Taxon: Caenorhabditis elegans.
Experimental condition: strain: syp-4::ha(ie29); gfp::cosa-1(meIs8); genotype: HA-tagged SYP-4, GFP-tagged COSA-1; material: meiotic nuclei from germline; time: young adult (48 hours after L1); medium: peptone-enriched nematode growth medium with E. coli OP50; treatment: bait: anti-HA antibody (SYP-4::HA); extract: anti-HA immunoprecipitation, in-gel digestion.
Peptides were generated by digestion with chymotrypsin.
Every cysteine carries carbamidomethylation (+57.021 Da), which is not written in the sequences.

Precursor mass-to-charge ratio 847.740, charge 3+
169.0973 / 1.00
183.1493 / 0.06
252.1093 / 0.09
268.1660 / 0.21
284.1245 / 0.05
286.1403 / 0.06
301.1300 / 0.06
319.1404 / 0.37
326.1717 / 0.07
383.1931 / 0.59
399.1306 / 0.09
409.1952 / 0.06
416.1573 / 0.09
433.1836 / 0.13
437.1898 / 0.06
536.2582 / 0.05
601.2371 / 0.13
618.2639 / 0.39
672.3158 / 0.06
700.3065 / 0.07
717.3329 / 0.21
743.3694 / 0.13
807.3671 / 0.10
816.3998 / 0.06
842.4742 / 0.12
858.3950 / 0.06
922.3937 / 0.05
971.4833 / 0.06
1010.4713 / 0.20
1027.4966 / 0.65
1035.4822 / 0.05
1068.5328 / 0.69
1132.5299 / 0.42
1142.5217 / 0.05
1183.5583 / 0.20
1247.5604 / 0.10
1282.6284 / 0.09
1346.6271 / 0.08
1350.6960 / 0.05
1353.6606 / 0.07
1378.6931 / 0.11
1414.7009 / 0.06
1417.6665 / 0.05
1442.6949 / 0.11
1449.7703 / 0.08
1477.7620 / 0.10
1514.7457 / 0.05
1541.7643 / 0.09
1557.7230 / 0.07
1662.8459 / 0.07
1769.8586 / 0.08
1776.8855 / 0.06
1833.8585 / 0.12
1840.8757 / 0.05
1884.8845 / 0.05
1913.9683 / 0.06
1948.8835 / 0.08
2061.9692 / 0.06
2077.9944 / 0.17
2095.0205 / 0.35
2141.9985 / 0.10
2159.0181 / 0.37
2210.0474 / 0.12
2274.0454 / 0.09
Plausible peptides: {"PAVDPLDSTSRIM[Oxidation]DPNVVGQNHY": "99%"}
Modified residues: oxidation on M13
Calculated mass: 2540.1966 Da
Bonds covered: 13 of 22
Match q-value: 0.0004
Source protein: ATP synthase subunit beta, mitochondrial (atp-2, P46561)
Position in protein: 405-427
Species: Caenorhabditis elegans
Stretches of unproven order: P1-A2, S8-M13, P15-N16, G19-Q20, H22-Y23
What each peak is: b2 169.0973 | internal NH 252.1093 | b3 268.1660 | internal AVD 286.1403 | y2-H2O 301.1300 | y2 319.1404 | internal DPL 326.1717 | b4 383.1931 | y3-NH3 416.1573 | y3 433.1836 | internal GQNH 437.1898 | y5-NH3 601.2371 | y5 618.2639 | y6-NH3 700.3065 | y6 717.3329 | y7 816.3998 | y9-NH3 1010.4713 | y9 1027.4966 | y10 1142.5217 | y16-CH4SO 1769.8586 | y16 1833.8585 | y17-CH4SO 1884.8845 | y17 1948.8835 | y18 2061.9692 | y19-CH4SO 2095.0205 | y19-NH3 2141.9985 | y19 2159.0181 | y20-CH4SO 2210.0474 | y20 2274.0454